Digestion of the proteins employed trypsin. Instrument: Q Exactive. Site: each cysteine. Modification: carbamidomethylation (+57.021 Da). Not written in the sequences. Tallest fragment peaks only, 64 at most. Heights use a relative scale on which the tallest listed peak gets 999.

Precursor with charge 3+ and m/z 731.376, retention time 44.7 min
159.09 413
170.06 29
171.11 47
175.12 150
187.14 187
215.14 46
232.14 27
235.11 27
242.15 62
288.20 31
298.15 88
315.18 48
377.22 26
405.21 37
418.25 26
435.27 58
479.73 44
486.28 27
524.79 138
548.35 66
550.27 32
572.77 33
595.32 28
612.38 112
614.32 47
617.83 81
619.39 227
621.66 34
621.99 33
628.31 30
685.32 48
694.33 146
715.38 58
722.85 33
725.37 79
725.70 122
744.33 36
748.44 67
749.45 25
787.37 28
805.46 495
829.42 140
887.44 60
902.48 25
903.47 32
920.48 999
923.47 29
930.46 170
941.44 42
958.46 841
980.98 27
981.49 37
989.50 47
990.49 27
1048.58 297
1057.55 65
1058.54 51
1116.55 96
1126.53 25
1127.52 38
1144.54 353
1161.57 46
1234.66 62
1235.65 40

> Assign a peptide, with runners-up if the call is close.
TLDRQTNEWKDGEALFLR
Confidence: 0.99
Runners-up: nothing close

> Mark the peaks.
159.09 -> imm W, 175.12 -> y(1)+, 187.14 -> a(2)+, 215.14 -> b(2)+, 288.20 -> y(2)+, 315.18 -> int(WK), 418.25 -> y(3)-NH3+, 435.27 -> y(3)+, 479.73 -> b(8)++, 524.79 -> y(9)++, 548.35 -> y(4)+, 572.77 -> b(9)++, 614.32 -> b(5)+, 617.83 -> y(10)++, 619.39 -> y(5)+, 628.31 -> b(10)-NH3++, 685.32 -> b(11)-H2O++, 694.33 -> b(11)++, 715.38 -> b(6)+, 722.85 -> b(12)++, 725.37 -> p-H2O+++, 725.70 -> p-NH3+++, 748.44 -> y(6)+, 787.37 -> b(13)++, 805.46 -> y(7)+, 829.42 -> b(7)+, 902.48 -> y(8)-H2O+, 920.48 -> y(8)+, 923.47 -> y(15)-NH3++, 930.46 -> a(8)+, 941.44 -> b(8)-NH3+, 958.46 -> b(8)+, 980.98 -> y(16)-NH3++, 981.49 -> y(16)-NH3++ iso1, 989.50 -> y(16)++, 1048.58 -> y(9)+, 1116.55 -> a(9)+, 1126.53 -> b(9)-H2O+, 1127.52 -> b(9)-NH3+, 1144.54 -> b(9)+, 1234.66 -> y(10)+
Likely also present: AVAYVACDPVALGR, 2+, precursor 731.38. Ions: 171.11 -> b(2)+, 232.14 -> y(2)+, 242.15 -> b(3)+, 405.21 -> b(4)+, 612.38 -> y(6)+, 887.44 -> y(8)+, 1057.55 -> y(10)+